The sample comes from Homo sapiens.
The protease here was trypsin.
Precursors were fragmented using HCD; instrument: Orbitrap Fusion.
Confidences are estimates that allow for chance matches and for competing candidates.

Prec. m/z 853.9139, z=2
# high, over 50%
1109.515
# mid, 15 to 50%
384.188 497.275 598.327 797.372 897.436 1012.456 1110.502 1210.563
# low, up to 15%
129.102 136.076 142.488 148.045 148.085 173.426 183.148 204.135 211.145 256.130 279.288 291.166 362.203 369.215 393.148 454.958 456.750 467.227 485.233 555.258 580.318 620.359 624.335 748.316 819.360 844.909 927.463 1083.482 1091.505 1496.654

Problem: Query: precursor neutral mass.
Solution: 1705.813 Da, where the mass equals 2 times (m/z − 1.00728).

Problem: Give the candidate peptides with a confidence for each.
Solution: LPSAQTPN(deam)GTDYVASGK
Confidence: 0.99

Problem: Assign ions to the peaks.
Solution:
* 129.10 = y1-H2O+
* 136.08 = immonium Y
* 183.15 = a2+
* 204.14 = y2+
* 211.15 = b2+
* 256.13 = internal PSA
* 291.17 = y3+
* 362.20 = y4+
* 369.22 = b4+
* 384.19 = internal PSAQ
* 497.28 = b5+
* 555.26 = y11++
* 580.32 = b6-H2O+
* 598.33 = b6+
* 624.34 = y6+
* 797.37 = y16++
* 844.91 = prec-H2O++
* 897.44 = y9+
* 1012.46 = y10+
* 1083.48 = b11+
* 1091.51 = y11-H2O+
* 1109.52 = y11+
* 1210.56 = y12+

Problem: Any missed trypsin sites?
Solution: None were missed.

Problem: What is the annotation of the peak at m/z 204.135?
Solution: m/z 204.135 is assigned as y2+, that is, the last 2 residues (GK), charge 1+.

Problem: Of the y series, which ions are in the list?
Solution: y2, y3, y4, y6, y9, y10, y11, y12 and y16.

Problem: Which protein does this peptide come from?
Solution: Protein PRRC2C (PRRC2C, Q9Y520), residues 1960 to 1976.